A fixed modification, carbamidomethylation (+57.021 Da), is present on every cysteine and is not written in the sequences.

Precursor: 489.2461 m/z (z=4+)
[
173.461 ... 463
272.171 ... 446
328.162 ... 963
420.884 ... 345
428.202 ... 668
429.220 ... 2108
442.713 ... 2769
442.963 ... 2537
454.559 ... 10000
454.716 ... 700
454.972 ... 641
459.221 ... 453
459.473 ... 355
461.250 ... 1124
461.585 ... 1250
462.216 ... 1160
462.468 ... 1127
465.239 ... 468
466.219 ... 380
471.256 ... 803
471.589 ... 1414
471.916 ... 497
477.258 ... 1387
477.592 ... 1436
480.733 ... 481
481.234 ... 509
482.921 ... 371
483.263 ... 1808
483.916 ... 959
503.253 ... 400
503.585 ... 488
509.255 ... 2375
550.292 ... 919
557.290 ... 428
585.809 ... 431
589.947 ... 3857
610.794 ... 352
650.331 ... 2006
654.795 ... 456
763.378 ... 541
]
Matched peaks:
328.16	b6^2
428.20	b8^2
429.22	b4
509.26	y14^3
550.29	y10^2
585.81	y11^2
650.33	y12^2
763.38	y14^2
Possible sequences:
#1 RSGQPEEAPREIESGPSK | 0.60
Neutral mass: 1952.955 Da

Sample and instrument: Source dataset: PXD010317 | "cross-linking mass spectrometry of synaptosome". The sample material stems from Mus musculus. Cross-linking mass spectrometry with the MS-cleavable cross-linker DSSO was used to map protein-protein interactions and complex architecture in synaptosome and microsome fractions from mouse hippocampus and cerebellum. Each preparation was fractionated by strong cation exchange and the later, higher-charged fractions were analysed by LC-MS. Experimental condition: run type: fraction series; strain: C57BL/6; material: hippocampus; extract: synaptosome fraction; treatment: DSSO cross-linking; fraction: SCX fraction 19. enzyme=trypsin. Which instrument and fragmentation? LTQ Orbitrap Elite and CID.